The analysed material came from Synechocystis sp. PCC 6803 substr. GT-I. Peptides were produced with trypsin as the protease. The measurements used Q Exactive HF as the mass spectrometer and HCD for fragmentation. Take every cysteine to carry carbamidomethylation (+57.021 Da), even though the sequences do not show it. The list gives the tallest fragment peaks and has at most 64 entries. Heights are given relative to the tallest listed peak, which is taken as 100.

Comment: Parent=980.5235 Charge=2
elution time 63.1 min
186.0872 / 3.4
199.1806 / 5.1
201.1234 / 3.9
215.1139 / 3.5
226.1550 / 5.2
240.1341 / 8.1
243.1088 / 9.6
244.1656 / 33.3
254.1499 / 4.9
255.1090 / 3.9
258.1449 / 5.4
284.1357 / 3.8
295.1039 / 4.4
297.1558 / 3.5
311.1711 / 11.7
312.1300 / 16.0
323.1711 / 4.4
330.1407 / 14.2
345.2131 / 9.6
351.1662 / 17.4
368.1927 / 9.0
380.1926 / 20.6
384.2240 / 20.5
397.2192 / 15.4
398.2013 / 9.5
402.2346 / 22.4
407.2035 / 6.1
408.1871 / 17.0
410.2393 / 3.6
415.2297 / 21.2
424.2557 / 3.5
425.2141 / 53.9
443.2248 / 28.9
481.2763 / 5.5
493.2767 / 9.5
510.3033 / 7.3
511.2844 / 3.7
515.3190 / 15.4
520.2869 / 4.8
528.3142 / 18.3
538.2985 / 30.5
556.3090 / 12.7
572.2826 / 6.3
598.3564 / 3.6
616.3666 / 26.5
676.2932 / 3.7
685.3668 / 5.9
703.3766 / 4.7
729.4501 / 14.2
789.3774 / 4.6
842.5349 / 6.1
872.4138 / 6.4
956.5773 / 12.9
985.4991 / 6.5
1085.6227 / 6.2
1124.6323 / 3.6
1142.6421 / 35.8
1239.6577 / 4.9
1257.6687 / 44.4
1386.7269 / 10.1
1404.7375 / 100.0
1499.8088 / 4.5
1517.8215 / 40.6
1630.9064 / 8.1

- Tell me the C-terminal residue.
  K (lysine).

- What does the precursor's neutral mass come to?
  Taking the proton mass 1.00728 off the m/z and then multiplying by 2 gives 1959.032 Da.

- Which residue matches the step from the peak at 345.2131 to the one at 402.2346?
  Gap: 57.0215 | Match: glycine (G) | Residue mass: 57.0215

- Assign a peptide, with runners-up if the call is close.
  GGAGSLIFDGENLLTIGTPK
Assignment confidence: confident

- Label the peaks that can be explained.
  186.09 [b3]; 201.12 [int. SL]; 215.11 [a4]; 226.16 [y2-H2O]; 240.13 [int. GSL-H2O]; 243.11 [b4]; 244.17 [y2]; 258.14 [int. GSL]; 312.13 [b5-H2O]; 330.14 [b5]; 345.21 [y3]; 384.22 [y4-H2O]; 402.23 [y4]; 415.23 [a6]; 425.21 [b6-H2O]; 443.22 [b6]; 515.32 [y5]; 528.31 [a7]; 538.30 [b7-H2O]; 556.31 [b7]; 598.36 [y6-H2O]; 616.37 [y6]; 685.37 [b8-H2O]; 703.38 [b8]; 729.45 [y7]; 842.53 [y8]; 956.58 [y9]; 1085.62 [y10]; 1124.63 [y11-H2O]; 1142.64 [y11]; 1239.66 [y12-H2O]; 1257.67 [y12]; 1386.73 [y13-H2O]; 1404.74 [y13]; 1499.81 [y14-H2O]; 1517.82 [y14]; 1630.91 [y15]